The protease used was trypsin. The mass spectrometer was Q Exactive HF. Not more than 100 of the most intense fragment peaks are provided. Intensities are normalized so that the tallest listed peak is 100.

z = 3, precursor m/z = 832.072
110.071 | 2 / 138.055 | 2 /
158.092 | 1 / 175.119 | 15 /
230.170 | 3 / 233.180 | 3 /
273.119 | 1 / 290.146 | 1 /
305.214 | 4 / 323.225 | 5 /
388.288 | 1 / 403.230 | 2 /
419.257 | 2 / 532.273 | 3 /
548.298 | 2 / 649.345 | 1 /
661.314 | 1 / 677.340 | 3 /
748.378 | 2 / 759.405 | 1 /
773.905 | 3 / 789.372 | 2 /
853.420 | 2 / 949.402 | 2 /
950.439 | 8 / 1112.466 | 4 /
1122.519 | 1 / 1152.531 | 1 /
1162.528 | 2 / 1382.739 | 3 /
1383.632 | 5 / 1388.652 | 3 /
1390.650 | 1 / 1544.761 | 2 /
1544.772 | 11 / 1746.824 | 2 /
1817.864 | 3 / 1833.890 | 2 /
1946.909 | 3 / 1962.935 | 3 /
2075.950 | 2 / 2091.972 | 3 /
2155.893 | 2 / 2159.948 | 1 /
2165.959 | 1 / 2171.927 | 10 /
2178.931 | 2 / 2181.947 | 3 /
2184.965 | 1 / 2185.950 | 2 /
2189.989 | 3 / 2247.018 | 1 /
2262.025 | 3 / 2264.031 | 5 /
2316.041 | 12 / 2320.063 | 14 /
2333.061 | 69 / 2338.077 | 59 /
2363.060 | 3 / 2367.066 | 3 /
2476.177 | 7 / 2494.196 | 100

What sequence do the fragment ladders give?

The precursor, m/z 832.072 with charge state 3+, has neutral mass 2493.194 Da.

We read the y series from the C-terminus, starting from water plus a proton (19.018):
y1 175.119: +156.101 = R
y2 290.146: +115.027 = D
y3 403.230: +113.084 = L/I
y4 532.273: +129.043 = E
y5 661.314: +129.041 = E
y6 789.372: +128.058 = Q
y7 949.402: +160.030 = C(+57.02)
y8 1112.466: +163.064 = Y
y9 1544.772: +432.306 = K(+304.21)
y11 1746.824: +202.052 = perhaps D + S (order unknown)
y12 1817.864: +71.040 = A
y13 1946.909: +129.045 = E
y14 2075.950: +129.041 = E
Going from the last y ion to the whole peptide (MH+): 418.25 = N with the terminal +304.21

b ladder (N-terminus first), start = proton (1.007):
b1 419.257: +418.250 = N with the terminal +304.21
b2 548.298: +129.041 = E
b3 677.340: +129.042 = E
b4 748.378: +71.038 = A
b6 950.439: +202.061 = perhaps A + M, or D + S (order unknown)
b7 1382.739: +432.300 = K(+304.21)
b(n) 1833.890: +451.151 = a gap (residues unknown)
b(n) 1962.935: +129.045 = E
b(n) 2091.972: +129.037 = E
End of the b ladder to MH+ - H2O: 384.22 = a gap (residues unknown)

Reading, N- to C-terminus: (+304.21)-NEEA[202.061 Da]K(+304.21)YC(+57.02)QEELDR (unresolved stretches are given as masses). Mass does not tell L from I, so L stands for either.

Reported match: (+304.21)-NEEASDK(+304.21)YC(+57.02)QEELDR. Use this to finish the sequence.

- SD: calculated 202.059, observed 202.061
Whole peptide: calculated 2493.194 Da, measured 2493.194.

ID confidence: confident
Fragment ions: {"175.119": "y1", "290.146": "y2", "403.230": "y3", "532.273": "y4", "661.314": "y5", "789.372": "y6", "949.402": "y7", "1112.466": "y8", "1544.772": "y9", "1746.824": "y11", "1817.864": "y12", "1946.909": "y13", "2075.950": "y14", "419.257": "b1", "548.298": "b2", "677.340": "b3", "748.378": "b4", "950.439": "b6", "1382.739": "b7", "853.420": "b9^2+", "1833.890": "b10", "1962.935": "b11", "2091.972": "b12", "158.092": "y1-NH3", "273.119": "y2-NH3", "649.345": "a3", "2494.196": "p", "305.214": "cleaved tag"}